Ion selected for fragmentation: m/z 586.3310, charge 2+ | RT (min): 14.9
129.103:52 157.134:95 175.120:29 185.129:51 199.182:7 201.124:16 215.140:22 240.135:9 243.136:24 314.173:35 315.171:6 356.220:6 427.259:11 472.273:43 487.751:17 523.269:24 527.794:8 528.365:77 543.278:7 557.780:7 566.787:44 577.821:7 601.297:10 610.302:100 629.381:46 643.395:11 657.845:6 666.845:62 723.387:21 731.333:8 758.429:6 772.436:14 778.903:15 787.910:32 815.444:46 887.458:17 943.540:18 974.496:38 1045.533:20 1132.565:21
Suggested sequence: VEKGEPLFPR
Estimated probability: 0.99
Modifications: none
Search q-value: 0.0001
Organism: Acididesulfobacillus acetoxydans
Observed mass: 1170.647 Da
Labelled peaks:
y5+ 629.381
y7+ 815.444
y8++ 472.273
y1+ 175.120
y8+ 943.540
a2+ 201.124
y9-H2O++ 527.794
prec-NH3++ 577.821
b5+ 543.278
y6+ 758.429
Likely interfering peptide: AIEILSSASDEDPKKR/3 at m/z 586.98, with b2+ 185.129, b3+ 314.173, b4+ 427.259, y4+ 528.365, y5+ 643.395, y6+ 772.436, y7+ 887.458, y8+ 974.496, y9+ 1045.533, y10+ 1132.565

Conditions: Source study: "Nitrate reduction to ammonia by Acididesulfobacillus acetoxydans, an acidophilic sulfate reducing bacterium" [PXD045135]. Sample organism: Acididesulfobacillus acetoxydans. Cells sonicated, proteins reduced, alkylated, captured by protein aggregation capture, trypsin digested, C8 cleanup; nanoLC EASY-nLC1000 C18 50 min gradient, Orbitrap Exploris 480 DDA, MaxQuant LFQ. The sample: strain: DSM 29876; material: cells; medium: anoxic basal medium with glycerol and yeast extract; time: mid-exponential phase; treatment: sulfate as electron acceptor (20 mM sulfate). The peptides come from proteins digested with trypsin. Instrument: Orbitrap Exploris 480; fragmentation: HCD.